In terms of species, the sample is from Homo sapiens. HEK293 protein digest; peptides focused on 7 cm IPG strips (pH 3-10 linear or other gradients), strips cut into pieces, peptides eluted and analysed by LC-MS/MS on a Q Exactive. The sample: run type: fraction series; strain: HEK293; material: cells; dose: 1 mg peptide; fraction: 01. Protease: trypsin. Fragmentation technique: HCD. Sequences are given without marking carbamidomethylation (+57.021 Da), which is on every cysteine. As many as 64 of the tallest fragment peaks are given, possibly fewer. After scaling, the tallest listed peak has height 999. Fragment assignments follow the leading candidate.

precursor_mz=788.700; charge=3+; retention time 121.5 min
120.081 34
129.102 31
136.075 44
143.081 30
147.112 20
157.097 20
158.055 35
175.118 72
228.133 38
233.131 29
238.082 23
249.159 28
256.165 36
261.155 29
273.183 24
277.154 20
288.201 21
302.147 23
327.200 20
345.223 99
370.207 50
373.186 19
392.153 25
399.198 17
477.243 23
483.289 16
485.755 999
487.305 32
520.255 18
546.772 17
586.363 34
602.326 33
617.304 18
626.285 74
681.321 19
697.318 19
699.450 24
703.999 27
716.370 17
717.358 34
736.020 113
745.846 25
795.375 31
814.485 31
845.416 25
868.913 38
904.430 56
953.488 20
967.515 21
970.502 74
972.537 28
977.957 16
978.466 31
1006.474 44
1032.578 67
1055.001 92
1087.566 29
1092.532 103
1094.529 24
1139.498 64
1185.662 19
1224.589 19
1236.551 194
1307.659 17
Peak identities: 175.118 = y1 +R; 345.223 = y3 +AV; 602.326 = y6 +AAD; 970.502 = y9 +PRD; 485.755 = y9^2; 681.321 = y12^2 +FED; 745.846 = y13^2 +E; 795.375 = y14^2 +V; 868.913 = y15^2 +F; 904.430 = y16^2 +A; 977.957 = y17^2 +F; 1006.474 = y18^2 +G; 1055.001 = y19^2 +P; 736.020 = y20^3 +P; 158.055 = b1 +[Carbamyl]-N; 477.243 = y9-NH3^2; 1094.529 = y20-H2O^2; 238.082 = b2-NH3; 392.153 = b4-NH3; 143.081 = AA internal; 302.147 = PGF internal; 373.186 = PGFA internal; 399.198 = PPGF internal; 520.255 = PGFAF internal; 617.304 = PPGFAF internal; 626.285 = PRDAAD internal; 120.081 = imm F; 978.466 = y17^2 13C
Peptide: [Carbamyl]-NPPGFAFVEFEDPRDAADAVR as its M+1 isotope
Certainty: likely
Close rivals: [Carbamyl]-N[Deamidated]PPGFAFVEFEDPRDAADAVR (unlikely)
Taxon: Homo sapiens